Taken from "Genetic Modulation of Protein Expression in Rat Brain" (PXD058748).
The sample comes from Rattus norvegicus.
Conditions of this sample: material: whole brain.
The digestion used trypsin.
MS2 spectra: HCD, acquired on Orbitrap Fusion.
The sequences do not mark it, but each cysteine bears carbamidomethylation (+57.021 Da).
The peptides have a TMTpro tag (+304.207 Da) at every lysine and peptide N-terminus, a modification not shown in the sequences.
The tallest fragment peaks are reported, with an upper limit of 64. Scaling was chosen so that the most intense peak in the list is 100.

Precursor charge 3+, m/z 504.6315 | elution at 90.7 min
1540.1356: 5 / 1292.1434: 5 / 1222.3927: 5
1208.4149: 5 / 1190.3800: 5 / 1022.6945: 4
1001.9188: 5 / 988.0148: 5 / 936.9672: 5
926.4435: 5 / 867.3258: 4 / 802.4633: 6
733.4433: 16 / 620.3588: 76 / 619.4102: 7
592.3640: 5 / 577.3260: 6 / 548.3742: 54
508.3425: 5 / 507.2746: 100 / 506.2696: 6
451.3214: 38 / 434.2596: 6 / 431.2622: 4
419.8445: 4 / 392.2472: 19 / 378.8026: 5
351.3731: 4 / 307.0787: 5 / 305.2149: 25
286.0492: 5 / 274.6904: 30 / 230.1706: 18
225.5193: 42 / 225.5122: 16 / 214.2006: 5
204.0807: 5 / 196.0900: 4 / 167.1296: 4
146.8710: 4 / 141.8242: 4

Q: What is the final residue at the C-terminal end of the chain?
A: Lysine [K].

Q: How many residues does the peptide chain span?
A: The peptide has 8 residues.

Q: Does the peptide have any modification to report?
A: Modifications to report: none.

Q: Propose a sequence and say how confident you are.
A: SDLICAPK
Confidence: 99%

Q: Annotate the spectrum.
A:
ion	m/z
y1	451.3214
y2	548.3742
y2 2+	274.6904
y3	619.4102
b1	392.2472
b2	507.2746
b3	620.3588
b4	733.4433
a3	592.3640
whole tag	305.2149

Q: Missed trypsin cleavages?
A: Count: 0.

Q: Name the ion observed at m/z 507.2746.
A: m/z 507.2746, ion b2, the first 2 residues (SD), charge 1+.

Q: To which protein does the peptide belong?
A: Coronin (Coro1c, A6J220), residues 420 to 427.